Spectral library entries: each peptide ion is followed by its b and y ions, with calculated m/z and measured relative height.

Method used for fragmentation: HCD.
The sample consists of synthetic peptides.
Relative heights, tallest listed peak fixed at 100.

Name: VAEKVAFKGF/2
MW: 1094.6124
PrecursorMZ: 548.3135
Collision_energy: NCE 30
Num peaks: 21
166.086 20 y1
171.113 79 b2
223.108 52 y2
300.155 30 b3
351.203 44 y3
398.739 20 y7²⁺
428.250 28 b4
437.263 14 b8²⁺
463.261 34 y8²⁺
465.774 31 b9²⁺
498.271 29 y4
498.779 100 y9²⁺
527.319 39 b5
569.308 55 y5
598.356 32 b6
668.377 62 y6
745.424 45 b7
796.472 35 y7
873.519 17 b8
925.514 45 y8
996.551 21 y9

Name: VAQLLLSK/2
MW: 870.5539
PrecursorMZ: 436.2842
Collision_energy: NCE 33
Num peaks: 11
147.113 36 y1
171.113 55 b2
234.145 77 y2
299.171 19 b3
347.229 69 y3
386.750 3 y7²⁺
412.255 4 b4
460.313 53 y4
573.397 70 y5
701.456 67 y6
772.493 100 y7

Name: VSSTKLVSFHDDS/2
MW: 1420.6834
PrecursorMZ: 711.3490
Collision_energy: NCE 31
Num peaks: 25
106.050 8 y1
187.108 40 b2
274.140 11 b3
375.187 11 b4
473.163 94 y4
503.282 20 b5
524.259 11 y9²⁺
543.801 28 b10²⁺
574.783 16 y10²⁺
601.314 73 b11²⁺
616.366 61 b6
618.299 54 y11²⁺
620.231 28 y5
658.828 100 b12²⁺
661.815 86 y12²⁺
707.263 95 y6
715.435 49 b7
802.467 7 b8
806.332 72 y7
919.416 78 y8
949.535 33 b9
1047.510 41 y9
1148.558 10 y10
1235.590 23 y11
1322.622 8 y12

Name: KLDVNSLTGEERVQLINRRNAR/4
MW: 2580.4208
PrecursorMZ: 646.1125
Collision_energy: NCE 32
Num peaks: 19
175.119 82 y1
242.186 15 b2
246.156 22 y2
336.704 5 y5²⁺
357.213 10 b3
360.199 8 y3
508.966 22 y12³⁺
516.300 8 y4
599.335 5 b16³⁺
604.670 8 y15³⁺
642.364 40 y16³⁺
657.357 17 b6
671.375 33 y17³⁺
689.383 8 b18³⁺
709.389 63 y18³⁺
742.412 55 y19³⁺
780.755 100 y20³⁺
818.449 67 y21³⁺
898.499 10 b16²⁺